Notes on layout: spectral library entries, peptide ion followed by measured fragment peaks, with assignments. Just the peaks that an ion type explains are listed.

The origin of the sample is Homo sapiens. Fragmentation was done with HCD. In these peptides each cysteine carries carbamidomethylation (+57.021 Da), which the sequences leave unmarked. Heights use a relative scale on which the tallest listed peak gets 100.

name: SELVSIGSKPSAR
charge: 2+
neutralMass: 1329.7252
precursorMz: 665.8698
peakList:
  102.055: 3  # E immonium
  159.076: 3  # int SA
  175.119: 9  # y1
  185.165: 7  # int LV-CO
  187.108: 6  # int VS
  189.087: 9  # a2
  213.160: 4  # int LV
  217.082: 54  # b2
  282.182: 3  # int LVS-H2O
  300.192: 3  # int LVS
  302.171: 3  # a3
  330.166: 61  # b3
  333.188: 3  # y3
  351.699: 3  # y7 2+
  401.240: 5  # a4
  408.239: 6  # y8 2+
  429.235: 7  # b4
  430.241: 22  # y4
  451.756: 21  # y9 2+
  498.256: 9  # b5-H2O
  501.291: 15  # y10 2+
  516.267: 7  # b5
  557.833: 16  # y11 2+
  611.340: 3  # b6-H2O
  645.369: 12  # y6
  656.871: 3  # prec-H2O 2+
  657.361: 5  # prec-NH3 2+
  702.389: 77  # y7
  815.473: 26  # y8
  884.496: 3  # y9-H2O
  885.477: 3  # y9-NH3
  902.505: 100  # y9
  1001.574: 28  # y10
  1114.665: 7  # y11
Reliability: firm

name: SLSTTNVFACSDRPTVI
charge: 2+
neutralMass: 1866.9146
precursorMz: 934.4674
peakList:
  173.129: 38  # a2
  201.123: 27  # b2
  216.098: 8  # int TN
  270.145: 9  # b3-H2O
  288.156: 6  # b3
  315.167: 6  # int TNV
  371.192: 7  # b4-H2O
  429.270: 5  # y4
  472.241: 5  # b5-H2O
  585.372: 23  # y5
  703.360: 5  # b7
  787.430: 16  # y7
  947.462: 31  # y8
  1018.500: 50  # y9
  1165.568: 100  # y10
  1264.636: 23  # y11
  1378.680: 33  # y12
  1479.729: 15  # y13
  1667.809: 5  # y15
Reliability: firm

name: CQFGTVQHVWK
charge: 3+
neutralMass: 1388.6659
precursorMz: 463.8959
peakList:
  110.071: 100  # H immonium
  120.081: 96  # F immonium
  129.102: 56  # y1-H2O
  130.086: 43  # y1-NH3
  131.081: 15  # int GT-CO
  133.043: 77  # a1
  147.112: 53  # y1
  159.076: 10  # int GT
  159.091: 31  # W immonium
  205.097: 15  # int FG
  209.139: 20  # int HV-CO
  237.133: 23  # int HV
  266.125: 13  # int QH
  271.084: 8  # b2-H2O
  272.068: 20  # b2-NH3
  285.163: 14  # y4 2+
  286.154: 8  # int VW
  289.095: 49  # b2
  306.144: 9  # int FGT
  316.164: 8  # y2-NH3
  333.191: 64  # y2
  340.680: 10  # y5-NH3 2+
  365.192: 25  # int VQH
  432.261: 21  # y3
  449.248: 9  # y7 2+
  468.757: 15  # y8-H2O 2+
  477.760: 23  # y8 2+
  569.320: 31  # y4
  576.220: 9  # b5-H2O
  606.809: 10  # y10-NH3 2+
  680.350: 20  # y5-NH3
  697.378: 26  # y5
  796.443: 17  # y6
  954.513: 13  # y8
Reliability: firm